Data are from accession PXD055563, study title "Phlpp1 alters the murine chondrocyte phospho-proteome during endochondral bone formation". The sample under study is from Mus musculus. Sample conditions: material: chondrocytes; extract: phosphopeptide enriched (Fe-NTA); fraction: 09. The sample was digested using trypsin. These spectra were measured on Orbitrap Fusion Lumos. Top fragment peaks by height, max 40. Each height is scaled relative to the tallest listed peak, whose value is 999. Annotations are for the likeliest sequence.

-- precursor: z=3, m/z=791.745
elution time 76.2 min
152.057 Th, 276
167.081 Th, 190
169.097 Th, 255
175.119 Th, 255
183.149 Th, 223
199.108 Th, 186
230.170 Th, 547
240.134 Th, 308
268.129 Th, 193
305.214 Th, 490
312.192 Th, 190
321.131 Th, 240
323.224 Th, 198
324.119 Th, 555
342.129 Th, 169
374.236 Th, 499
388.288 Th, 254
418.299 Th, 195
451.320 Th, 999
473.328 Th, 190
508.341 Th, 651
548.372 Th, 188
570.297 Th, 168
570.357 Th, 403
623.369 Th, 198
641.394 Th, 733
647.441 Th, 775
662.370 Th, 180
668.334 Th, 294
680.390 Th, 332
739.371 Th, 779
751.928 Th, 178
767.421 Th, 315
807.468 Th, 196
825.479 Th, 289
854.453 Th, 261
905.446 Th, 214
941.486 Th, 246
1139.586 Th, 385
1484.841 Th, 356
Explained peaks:
m/z 451.320: y1 +K(+304.21)
m/z 508.341: y2 +G
m/z 623.369: y3 +D
m/z 680.390: y4 +G
m/z 767.421: y5 +S
m/z 854.453: y6 +S
m/z 941.486: y7 +S
m/z 1139.586: y9 +PT
m/z 570.297: y9^2
m/z 668.334: b3 +(+304.21)-S(+79.97)PV
m/z 739.371: b4 +A
m/z 570.357: b3-H3PO4
m/z 641.394: b4-H3PO4
m/z 825.479: b6-H3PO4
m/z 905.446: b6-H2O
m/z 169.097: internal AP
m/z 199.108: internal TP
m/z 312.192: internal PLT
m/z 305.214: intact tag
Possible peptides:
- (+304.21)-S(+79.97)PVAPSPLTPTSSSGDGK(+304.21): 99%
Chemical formula: C87[13C]14H168N21[15N]4O37P
Monoisotopic mass: 2372.2122 Da
Intensity explained: 55%
Backbone bonds with an ion: 10 of 17
Source protein: RAB6-interacting golgin (Gorab, Q8BRM2)
Residues: 82-99
Protein's organism: Mus musculus
Measured neutral mass: 2372.213 Da